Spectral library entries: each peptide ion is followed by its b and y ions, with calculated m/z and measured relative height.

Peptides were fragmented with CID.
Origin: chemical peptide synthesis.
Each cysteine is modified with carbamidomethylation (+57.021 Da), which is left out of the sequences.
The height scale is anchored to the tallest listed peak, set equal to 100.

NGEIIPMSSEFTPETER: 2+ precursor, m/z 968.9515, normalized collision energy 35
picco 301.114 int. 5 = b3
picco 405.209 int. 1 = y3
picco 414.198 int. 14 = b4
picco 527.282 int. 14 = b5
picco 631.305 int. 24 = y5
picco 705.814 int. 4 = y12 2+
picco 732.352 int. 9 = y6
picco 755.376 int. 1 = b7
picco 762.356 int. 7 = y13 2+
picco 842.408 int. 2 = b8
picco 879.421 int. 5 = y7
picco 929.440 int. 2 = b9
picco 1008.463 int. 3 = y8
picco 1058.482 int. 2 = b10
picco 1095.495 int. 5 = y9
picco 1182.527 int. 5 = y10
picco 1205.551 int. 5 = b11
picco 1306.598 int. 10 = b12
picco 1313.568 int. 2 = y11
picco 1410.621 int. 100 = y12
picco 1523.705 int. 8 = y13
picco 1636.789 int. 2 = y14

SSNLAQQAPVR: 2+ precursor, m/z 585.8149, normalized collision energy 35
picco 175.071 int. 4 = b2
picco 289.114 int. 12 = b3
picco 371.240 int. 100 = y3
picco 385.219 int. 3 = y7 2+
picco 402.198 int. 31 = b4
picco 442.277 int. 62 = y4
picco 473.235 int. 37 = b5
picco 542.299 int. 2 = y10 2+
picco 570.336 int. 47 = y5
picco 601.294 int. 11 = b6
picco 698.394 int. 83 = y6
picco 729.353 int. 28 = b7
picco 769.432 int. 91 = y7
picco 800.390 int. 46 = b8
picco 882.516 int. 14 = y8
picco 897.442 int. 1 = b9
picco 996.559 int. 16 = y9

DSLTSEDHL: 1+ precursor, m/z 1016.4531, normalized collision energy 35
picco 384.188 int. 11 = y3
picco 417.198 int. 3 = b4
picco 513.230 int. 5 = y4
picco 600.262 int. 20 = y5
picco 633.273 int. 3 = b6
picco 701.310 int. 23 = y6
picco 748.300 int. 8 = b7
picco 814.394 int. 12 = y7
picco 885.358 int. 100 = b8
picco 901.426 int. 65 = y8

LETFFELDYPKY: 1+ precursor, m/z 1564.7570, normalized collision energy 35
picco 491.250 int. 3 = b4
picco 570.292 int. 81 = y4
picco 638.318 int. 22 = b5
picco 685.319 int. 45 = y5
picco 767.361 int. 40 = b6
picco 798.403 int. 57 = y6
picco 880.445 int. 40 = b7
picco 927.446 int. 33 = y7
picco 995.472 int. 73 = b8
picco 1074.514 int. 32 = y8
picco 1158.535 int. 86 = b9
picco 1221.583 int. 23 = y9
picco 1255.588 int. 10 = b10
picco 1322.630 int. 100 = y10
picco 1383.683 int. 28 = b11
picco 1451.673 int. 6 = y11

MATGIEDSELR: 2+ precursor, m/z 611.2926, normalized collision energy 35
picco 203.085 int. 4 = b2
picco 288.203 int. 11 = y2
picco 304.133 int. 9 = b3
picco 361.154 int. 4 = b4
picco 417.246 int. 4 = y3
picco 431.219 int. 4 = y7 2+
picco 474.238 int. 27 = b5
picco 504.278 int. 13 = y4
picco 510.254 int. 89 = y9 2+
picco 545.772 int. 11 = y10 2+
picco 619.305 int. 20 = y5
picco 718.308 int. 4 = b7
picco 748.347 int. 100 = y6
picco 861.431 int. 16 = y7
picco 918.453 int. 36 = y8
picco 934.382 int. 4 = b9
picco 1019.500 int. 33 = y9
picco 1047.466 int. 4 = b10
picco 1090.537 int. 7 = y10

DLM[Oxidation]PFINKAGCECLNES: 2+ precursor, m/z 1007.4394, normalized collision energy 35
picco 349.135 int. 2 = y3
picco 376.154 int. 9 = b3
picco 462.219 int. 2 = y4
picco 473.206 int. 4 = b4
picco 620.275 int. 6 = b5
picco 622.250 int. 7 = y5
picco 697.806 int. 3 = y12 2+
picco 733.359 int. 21 = b6
picco 751.293 int. 3 = y6
picco 776.833 int. 4 = b13 2+
picco 819.866 int. 57 = y14 2+
picco 833.375 int. 8 = b14 2+
picco 847.402 int. 6 = b7
picco 890.397 int. 19 = b15 2+
picco 893.384 int. 35 = y15 2+
picco 911.323 int. 6 = y7
picco 949.926 int. 10 = y16 2+
picco 954.918 int. 100 = b16 2+
picco 968.345 int. 18 = y8
picco 975.497 int. 23 = b8
picco 1039.382 int. 11 = y9
picco 1046.534 int. 19 = b9
picco 1103.555 int. 7 = b10
picco 1167.477 int. 10 = y10
picco 1263.586 int. 12 = b11
picco 1281.520 int. 34 = y11
picco 1392.629 int. 15 = b12
picco 1394.604 int. 9 = y12
picco 1541.672 int. 1 = y13
picco 1552.659 int. 6 = b13
picco 1638.725 int. 31 = y14
picco 1665.743 int. 12 = b14

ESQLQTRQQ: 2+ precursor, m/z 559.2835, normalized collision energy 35
picco 217.082 int. 1 = b2
picco 275.135 int. 12 = y2
picco 345.140 int. 7 = b3
picco 422.220 int. 7 = b7 2+
picco 431.236 int. 51 = y3
picco 451.246 int. 23 = y7 2+
picco 458.225 int. 12 = b4
picco 486.249 int. 5 = b8 2+
picco 494.762 int. 3 = y8 2+
picco 532.284 int. 100 = y4
picco 586.283 int. 15 = b5
picco 660.342 int. 38 = y5
picco 687.331 int. 7 = b6
picco 773.426 int. 15 = y6
picco 843.432 int. 19 = b7
picco 971.490 int. 18 = b8

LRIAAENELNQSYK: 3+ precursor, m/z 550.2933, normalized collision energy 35
picco 270.192 int. 3 = b2
picco 310.176 int. 10 = y2
picco 320.158 int. 4 = y5 2+
picco 327.700 int. 4 = b6 2+
picco 376.701 int. 18 = y6 2+
picco 384.722 int. 10 = b7 2+
picco 397.208 int. 15 = y3
picco 441.222 int. 8 = y7 2+
picco 449.243 int. 100 = b8 2+
picco 454.314 int. 5 = b4
picco 498.243 int. 24 = y8 2+
picco 505.785 int. 74 = b9 2+
picco 525.267 int. 21 = y4
picco 562.807 int. 7 = b10 2+
picco 598.283 int. 2 = y10 2+
picco 626.836 int. 17 = b11 2+
picco 639.310 int. 79 = y5
picco 654.393 int. 20 = b6
picco 670.352 int. 15 = b12 2+
picco 690.344 int. 2 = y12 2+
picco 752.394 int. 83 = y6
picco 768.436 int. 7 = b7
picco 881.436 int. 8 = y7
picco 897.479 int. 18 = b8
picco 995.479 int. 2 = y8
picco 1010.563 int. 3 = b9

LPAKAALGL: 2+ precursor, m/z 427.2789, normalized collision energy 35
picco 132.102 int. 1 = y1
picco 189.123 int. 5 = y2
picco 211.144 int. 5 = b2
picco 302.207 int. 2 = y3
picco 333.221 int. 1 = b7 2+
picco 361.732 int. 3 = b8 2+
picco 370.737 int. 100 = y8 2+
picco 410.276 int. 1 = b4
picco 552.350 int. 3 = b6
picco 572.377 int. 2 = y6
picco 643.414 int. 18 = y7
picco 665.434 int. 8 = b7
picco 722.456 int. 5 = b8
picco 740.466 int. 10 = y8